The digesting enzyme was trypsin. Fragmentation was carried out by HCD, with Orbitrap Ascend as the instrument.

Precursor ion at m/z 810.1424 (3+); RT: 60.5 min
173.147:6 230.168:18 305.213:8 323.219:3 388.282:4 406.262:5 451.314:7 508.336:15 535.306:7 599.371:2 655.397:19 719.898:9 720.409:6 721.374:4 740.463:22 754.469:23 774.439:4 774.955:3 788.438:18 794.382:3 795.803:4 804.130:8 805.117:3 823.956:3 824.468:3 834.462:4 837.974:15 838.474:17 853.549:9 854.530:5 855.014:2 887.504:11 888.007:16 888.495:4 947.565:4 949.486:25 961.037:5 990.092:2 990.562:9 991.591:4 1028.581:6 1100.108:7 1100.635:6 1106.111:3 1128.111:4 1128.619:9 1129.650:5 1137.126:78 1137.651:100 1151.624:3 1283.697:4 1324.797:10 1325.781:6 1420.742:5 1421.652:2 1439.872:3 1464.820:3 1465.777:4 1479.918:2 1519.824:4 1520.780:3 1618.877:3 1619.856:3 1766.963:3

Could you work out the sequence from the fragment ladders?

The precursor ion (m/z 810.1424, charge 3+) has a neutral mass of 2427.405 Da.

y fragments, read from the C-terminus, starting with one water and one proton (19.018):
y1 451.314: +432.296 = K(+304.21)
y2 508.336: +57.022 = G
y3 655.397: +147.061 = F
y4 754.469: +99.072 = V
y5 853.549: +99.080 = V
y(n) 1479.918: +626.369 = a stretch of undetermined residues
Taking the last y ion from MH+ leaves 948.49 = a stretch of undetermined residues

b-ion ladder, read starting at the N-terminus, from a single proton (1.007):
b1 406.262: +405.255 = T with the terminal +304.21
b2 535.306: +129.044 = E
b3 721.374: +186.068 = W
b4 834.462: +113.088 = L/I
b5 949.486: +115.024 = D

These singly charged ions give only part of the sequence: [TMTpro]-TEWLD{626.369}VVFGK[TMTpro]. Mass does not tell L from I, so L stands for either.

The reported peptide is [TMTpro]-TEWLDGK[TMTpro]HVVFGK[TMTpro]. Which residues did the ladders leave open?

626.369: GK[TMTpro]H, 626.382 by calculation
Its calculated mass is 2427.410 Da, and the precursor gives 2427.405.

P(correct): 0.90
Interpreted peaks:
- 451.314: y1
- 508.336: y2
- 655.397: y3
- 754.469: y4
- 853.549: y5
- 1479.918: y8
- 740.463: y8 2+
- 854.530: y10 2+
- 947.565: y11 2+
- 406.262: b1
- 535.306: b2
- 721.374: b3
- 834.462: b4
- 949.486: b5
- 719.898: b7 2+
- 788.438: b8 2+
- 837.974: b9 2+
- 887.504: b10 2+
- 961.037: b11 2+
- 804.130: precursor-H2O 3+
- 305.213: tag ion
- 838.474: b9 2+ 13C
- 888.007: b10 2+ 13C